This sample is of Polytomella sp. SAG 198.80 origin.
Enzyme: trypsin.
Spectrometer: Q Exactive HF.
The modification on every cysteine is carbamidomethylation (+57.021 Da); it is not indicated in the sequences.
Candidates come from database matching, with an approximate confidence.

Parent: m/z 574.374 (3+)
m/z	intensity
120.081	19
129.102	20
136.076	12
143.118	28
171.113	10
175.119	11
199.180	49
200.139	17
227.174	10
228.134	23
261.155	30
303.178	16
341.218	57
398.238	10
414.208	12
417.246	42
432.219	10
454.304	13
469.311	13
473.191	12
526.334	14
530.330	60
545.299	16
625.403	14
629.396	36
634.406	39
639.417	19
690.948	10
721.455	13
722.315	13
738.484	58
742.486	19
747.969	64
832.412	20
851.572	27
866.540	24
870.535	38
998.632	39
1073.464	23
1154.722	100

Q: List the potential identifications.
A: LLNLLGVKQLLVGVNK
Assignment confidence: almost certain
Could also be: none close

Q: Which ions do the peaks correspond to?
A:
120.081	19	n/a
129.102	20	y_1-H2O
136.076	12	n/a
143.118	28	int. LG-CO
171.113	10	int. LG
175.119	11	n/a
199.180	49	a_2
200.139	17	int. LN-CO
227.174	10	b_2
228.134	23	int. LN
261.155	30	y_2
303.178	16	n/a
341.218	57	b_3
398.238	10	int. NLLG
414.208	12	n/a
417.246	42	y_4
432.219	10	n/a
454.304	13	b_4
469.311	13	int. VKQL
473.191	12	n/a
526.334	14	n/a
530.330	60	n/a
545.299	16	n/a
625.403	14	n/a
629.396	36	y_6
634.406	39	y_12^2+
639.417	19	n/a
690.948	10	y_13^2+
721.455	13	n/a
722.315	13	n/a
738.484	58	n/a
742.486	19	y_7
747.969	64	y_14^2+
832.412	20	n/a
851.572	27	b_8
866.540	24	n/a
870.535	38	y_8
998.632	39	y_9
1073.464	23	n/a
1154.722	100	y_11

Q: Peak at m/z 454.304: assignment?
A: The signal at m/z 454.304 corresponds to b_4, namely the first 4 residues (LLNL), charge 1+.

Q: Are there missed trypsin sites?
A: Count: 1. Location: after K8.

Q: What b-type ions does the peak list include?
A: b2, b3, b4 and b8.

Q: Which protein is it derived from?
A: Translation elongation factor EFTu-like domain-containing protein (PPAR00522_LOCUS1716, A0A7S0UP08, Polytomella parva), residues 29 to 44.